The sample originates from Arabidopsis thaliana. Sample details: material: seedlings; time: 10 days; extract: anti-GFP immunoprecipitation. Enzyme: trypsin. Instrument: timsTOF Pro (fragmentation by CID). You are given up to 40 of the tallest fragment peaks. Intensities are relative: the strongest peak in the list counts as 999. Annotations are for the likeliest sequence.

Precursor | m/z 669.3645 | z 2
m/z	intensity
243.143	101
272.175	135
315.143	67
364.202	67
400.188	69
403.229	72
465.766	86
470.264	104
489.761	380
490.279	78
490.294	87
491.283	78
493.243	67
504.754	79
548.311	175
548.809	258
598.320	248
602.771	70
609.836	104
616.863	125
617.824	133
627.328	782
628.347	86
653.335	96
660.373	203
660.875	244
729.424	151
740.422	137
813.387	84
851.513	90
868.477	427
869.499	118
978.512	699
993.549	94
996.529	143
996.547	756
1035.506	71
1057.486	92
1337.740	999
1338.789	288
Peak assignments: 403.229 y3 +DIR, 627.328 y5 +HS, 740.422 y6 +I, 868.477 y7 +Q, 996.529 y8 +Q, 548.311 y9++ +V, 470.264 b4, 598.320 b5 +Q, 978.512 y8-H2O, 489.761 y8-H2O++, 660.373 p-H2O++, 660.875 p-H2O++ isotope
Best candidate: ELVQQIHSDIR
Probability: 99%
PTMs: none
Chemical formula: C57H96N18O19
Cleavages seen: 6 of 10
Measured neutral mass: 1336.714 Da
Residues whose order the peaks leave open: E1-L2, H7-S8, D9-R11